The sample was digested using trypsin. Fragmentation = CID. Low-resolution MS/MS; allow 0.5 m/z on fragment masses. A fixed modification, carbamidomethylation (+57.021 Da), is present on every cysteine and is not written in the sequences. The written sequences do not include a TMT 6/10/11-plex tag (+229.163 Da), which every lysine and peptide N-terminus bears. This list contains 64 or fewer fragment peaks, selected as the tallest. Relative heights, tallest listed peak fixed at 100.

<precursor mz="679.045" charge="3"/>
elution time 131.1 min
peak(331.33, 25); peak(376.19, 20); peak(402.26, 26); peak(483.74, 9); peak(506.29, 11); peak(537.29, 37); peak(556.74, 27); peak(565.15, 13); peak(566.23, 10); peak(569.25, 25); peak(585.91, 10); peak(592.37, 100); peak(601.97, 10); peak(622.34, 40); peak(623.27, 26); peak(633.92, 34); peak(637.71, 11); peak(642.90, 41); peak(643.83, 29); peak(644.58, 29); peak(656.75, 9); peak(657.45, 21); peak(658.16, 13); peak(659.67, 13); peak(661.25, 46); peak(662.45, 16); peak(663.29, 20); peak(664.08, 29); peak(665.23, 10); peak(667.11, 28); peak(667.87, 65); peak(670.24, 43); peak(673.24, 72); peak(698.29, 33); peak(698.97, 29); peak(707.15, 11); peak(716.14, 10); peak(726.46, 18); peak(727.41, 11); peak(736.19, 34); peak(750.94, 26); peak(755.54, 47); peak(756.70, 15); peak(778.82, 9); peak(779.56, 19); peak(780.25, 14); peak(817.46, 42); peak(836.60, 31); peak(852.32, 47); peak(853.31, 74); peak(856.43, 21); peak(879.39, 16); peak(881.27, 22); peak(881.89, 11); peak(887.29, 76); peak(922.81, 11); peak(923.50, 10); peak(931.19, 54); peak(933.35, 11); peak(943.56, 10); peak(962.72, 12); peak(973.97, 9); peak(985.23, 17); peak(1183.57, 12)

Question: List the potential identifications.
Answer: LLLWTQQATEGYAGVR, 99%

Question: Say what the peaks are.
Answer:
  331.33 y3
  402.26 y4
  565.15 y5
  622.34 y6
  376.19 y7 2+
  852.32 y8
  923.50 y9
  569.25 b3
  755.54 b4
  856.43 b5
  1183.57 b8
  592.37 b8 2+
  642.90 b9 2+
  736.19 b11 2+
  817.46 b12 2+
  853.31 b13 2+
  931.19 b15 2+
  633.92 b9-H2O 2+
  698.29 b10-H2O 2+
  673.24 precursor-H2O 3+
  756.70 b4 isotope

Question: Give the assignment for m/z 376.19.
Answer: At m/z 376.19 the ion is y7 2+, which denotes the last 7 residues (EGYAGVR), charge 2+.